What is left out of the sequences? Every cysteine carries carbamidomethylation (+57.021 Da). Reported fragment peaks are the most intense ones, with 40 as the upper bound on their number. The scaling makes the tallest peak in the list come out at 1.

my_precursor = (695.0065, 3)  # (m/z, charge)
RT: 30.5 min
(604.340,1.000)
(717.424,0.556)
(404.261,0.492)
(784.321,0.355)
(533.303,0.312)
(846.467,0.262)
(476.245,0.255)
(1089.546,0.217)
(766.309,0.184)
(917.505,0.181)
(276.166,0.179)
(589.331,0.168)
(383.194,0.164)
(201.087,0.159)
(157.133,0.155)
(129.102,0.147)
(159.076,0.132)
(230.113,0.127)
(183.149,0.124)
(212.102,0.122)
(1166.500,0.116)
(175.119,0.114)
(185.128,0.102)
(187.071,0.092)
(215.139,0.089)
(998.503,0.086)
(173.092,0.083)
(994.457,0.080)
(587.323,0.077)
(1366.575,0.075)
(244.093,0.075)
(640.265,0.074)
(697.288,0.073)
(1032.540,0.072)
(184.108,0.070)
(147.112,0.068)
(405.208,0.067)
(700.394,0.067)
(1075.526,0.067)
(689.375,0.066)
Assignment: AGTADSHGSPLGDAEIAETRK
Certainty: 99%
PTMs: none
Molecular formula: C85H139N27O34
Explained intensity: 80%
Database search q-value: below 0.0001
From protein: Transketolase (tktA, B4EUH6)
Taxon: Proteus mirabilis
Order taken from the database: A1-T3, A4-H7, P10-L11, T19-R20
Fragment assignments:
mz,ion
604.34,y5
717.42,y6
404.26,y3
784.32,b9
533.30,y4
846.47,y7
1089.55,y10
766.31,b9-H2O
917.51,y8
383.19,PLGD internal
201.09,AE internal
157.13,IA-CO internal
129.10,y1-H2O
159.08,GT internal
230.11,b3
212.10,b3-H2O
1166.50,b13
185.13,IA internal
187.07,AD internal
173.09,TA internal
994.46,b11
1366.58,b15
244.09,GDA internal
640.27,b7
697.29,b8
1032.54,y9
147.11,y1
700.39,y6-NH3

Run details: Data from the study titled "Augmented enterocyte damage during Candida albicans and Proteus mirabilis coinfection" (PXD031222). Species listed for the study: Candida albicans and Proteus mirabilis HI4320. Sample conditions: strain: HI4320; medium: KBM cell culture medium; treatment: none (unconditioned medium); time: 5 h. Protein cleavage by trypsin. Spectrometer: Q Exactive HF.